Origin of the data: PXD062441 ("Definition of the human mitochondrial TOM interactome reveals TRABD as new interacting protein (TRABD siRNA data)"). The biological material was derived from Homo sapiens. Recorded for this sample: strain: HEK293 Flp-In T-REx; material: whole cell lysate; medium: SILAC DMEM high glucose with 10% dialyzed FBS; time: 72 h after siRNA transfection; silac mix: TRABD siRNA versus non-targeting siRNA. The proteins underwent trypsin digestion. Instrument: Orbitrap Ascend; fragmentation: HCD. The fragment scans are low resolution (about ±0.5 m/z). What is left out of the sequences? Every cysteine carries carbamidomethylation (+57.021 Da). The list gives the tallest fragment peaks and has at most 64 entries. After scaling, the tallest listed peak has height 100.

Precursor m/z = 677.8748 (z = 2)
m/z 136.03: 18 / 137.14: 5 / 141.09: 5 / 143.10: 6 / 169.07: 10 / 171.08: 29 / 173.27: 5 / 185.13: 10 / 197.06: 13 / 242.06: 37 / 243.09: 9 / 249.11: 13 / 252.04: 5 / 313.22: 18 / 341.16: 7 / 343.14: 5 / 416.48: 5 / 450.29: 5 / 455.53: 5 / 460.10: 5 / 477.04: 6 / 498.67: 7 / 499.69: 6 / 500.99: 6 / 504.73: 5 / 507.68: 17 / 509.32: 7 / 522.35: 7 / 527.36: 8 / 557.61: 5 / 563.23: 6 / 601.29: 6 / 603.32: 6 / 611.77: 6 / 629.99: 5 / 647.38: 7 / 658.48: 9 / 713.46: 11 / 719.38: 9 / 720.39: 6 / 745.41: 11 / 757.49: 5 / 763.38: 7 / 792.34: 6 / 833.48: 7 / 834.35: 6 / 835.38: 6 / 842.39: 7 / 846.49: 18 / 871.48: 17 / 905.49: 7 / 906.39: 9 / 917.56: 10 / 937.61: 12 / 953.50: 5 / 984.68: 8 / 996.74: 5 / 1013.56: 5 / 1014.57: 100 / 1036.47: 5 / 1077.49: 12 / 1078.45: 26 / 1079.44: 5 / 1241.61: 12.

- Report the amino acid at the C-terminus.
  Lysine, written K.

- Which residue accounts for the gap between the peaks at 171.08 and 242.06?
  For a gap of 70.98, the match is alanine (A), with residue mass 71.04.

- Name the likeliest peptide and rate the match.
  LGAVPATSGPTTFK[Label:13C(6)15N(2)]
Estimated probability: 99%
Competing matches: nothing close

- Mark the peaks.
  601.29: y5 | 658.48: y6 | 745.41: y7 | 846.49: y8 | 917.56: y9 | 1014.57: y10 | 507.68: y10^2 | 1241.61: y13 | 171.08: b2 | 242.06: b3 | 341.16: b4 | 509.32: b6 | 833.48: b10-H2O | 143.10: a2 | 313.22: a4

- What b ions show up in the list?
  b2, b3, b4 and b6.

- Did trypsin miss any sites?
  Missed sites: 0.